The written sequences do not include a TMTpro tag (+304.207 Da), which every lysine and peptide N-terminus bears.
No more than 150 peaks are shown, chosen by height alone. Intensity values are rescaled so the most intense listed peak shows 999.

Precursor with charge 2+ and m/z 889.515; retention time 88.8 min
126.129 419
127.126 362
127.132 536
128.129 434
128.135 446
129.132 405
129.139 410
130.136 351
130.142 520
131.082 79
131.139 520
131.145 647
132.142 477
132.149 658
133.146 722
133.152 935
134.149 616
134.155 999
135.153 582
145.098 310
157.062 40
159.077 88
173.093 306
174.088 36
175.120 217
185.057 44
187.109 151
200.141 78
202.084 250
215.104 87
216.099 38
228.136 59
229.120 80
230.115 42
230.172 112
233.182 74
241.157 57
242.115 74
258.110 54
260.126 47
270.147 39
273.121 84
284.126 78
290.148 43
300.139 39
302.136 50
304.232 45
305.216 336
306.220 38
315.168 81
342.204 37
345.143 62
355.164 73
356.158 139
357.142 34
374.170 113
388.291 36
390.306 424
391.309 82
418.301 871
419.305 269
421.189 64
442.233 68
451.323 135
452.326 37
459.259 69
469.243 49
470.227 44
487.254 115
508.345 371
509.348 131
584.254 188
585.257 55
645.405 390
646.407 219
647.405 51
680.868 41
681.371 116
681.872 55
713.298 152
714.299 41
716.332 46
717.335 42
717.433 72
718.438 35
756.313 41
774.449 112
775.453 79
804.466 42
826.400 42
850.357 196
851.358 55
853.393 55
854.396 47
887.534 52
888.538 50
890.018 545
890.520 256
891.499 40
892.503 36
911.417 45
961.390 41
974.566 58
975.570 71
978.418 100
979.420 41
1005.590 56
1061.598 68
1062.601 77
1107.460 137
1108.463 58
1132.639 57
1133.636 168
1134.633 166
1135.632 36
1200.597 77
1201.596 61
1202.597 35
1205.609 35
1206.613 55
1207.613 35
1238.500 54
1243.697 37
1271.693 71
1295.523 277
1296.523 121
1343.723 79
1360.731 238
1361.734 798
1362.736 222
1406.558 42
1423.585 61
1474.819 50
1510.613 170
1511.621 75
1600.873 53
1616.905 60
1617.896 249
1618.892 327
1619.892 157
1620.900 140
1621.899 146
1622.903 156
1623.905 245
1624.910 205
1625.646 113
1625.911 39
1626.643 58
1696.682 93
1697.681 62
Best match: LPMASSLEHGK - confident, 99%
Modified residues: only the fixed ones | Molecular formula: C66[13C]14H134N16[15N]4O22S | Theoretical neutral mass: 1777.0053 Da | Share of listed intensity explained: 58% | Backbone bonds with an ion: 9 of 10 | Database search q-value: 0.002 | Protein match: Spectrin beta chain (Sptbn2, Q68FG2) | Position in protein: 1508-1518 | Neutral mass: 1777.015 Da | Stretches of unproven order: P2-M3
What each peak is:
tag reporter	126.129
tag reporter	127.126
tag reporter	127.132
tag reporter	128.129
tag reporter	128.135
tag reporter	129.132
tag reporter	129.139
tag reporter	130.136
tag reporter	130.142
tag reporter	131.139
tag reporter	131.145
tag reporter	132.142
tag reporter	132.149
tag reporter	133.146
tag reporter	133.152
tag reporter	134.149
tag reporter	134.155
tag reporter	135.153
PMA internal	300.139
tag ion	305.216
tag ion+i	306.220
a(1)	390.306
a(1)+i	391.309
b(1)	418.301
b(1)+i	419.305
y(1)	451.323
y(1)+i	452.326
y(2)	508.345
y(2)+i	509.348
y(3)	645.405
y(3)+i	646.407
y(3)+2i	647.405
y(10)^2	680.868
b(4)	717.433
b(4)+i	718.438
y(4)	774.449
y(4)+i	775.453
b(5)	804.466
y(5)	887.534
y(5)+i	888.538
b(6)	891.499
b(6)+i	892.503
y(6)	974.566
y(7)	1061.598
y(7)+i	1062.601
y(8)	1132.639
b(8)	1133.636
b(8)+i	1134.633
b(8)+2i	1135.632
y(10)	1360.731

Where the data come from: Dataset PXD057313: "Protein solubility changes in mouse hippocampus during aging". organism=Mus musculus. The study examines how protein solubility changes in the mouse hippocampus during aging, profiling soluble and insoluble protein fractions. Samples from different ages and fractions were labelled with 18-plex TMT, pooled, and fractionated by basic pH reverse phase chromatography, so each run holds all conditions. Recorded for this sample: run type: fraction series; material: hippocampus; fraction: 13. Proteolysis was carried out with trypsin. Which instrument and fragmentation? Orbitrap Exploris 480 and HCD.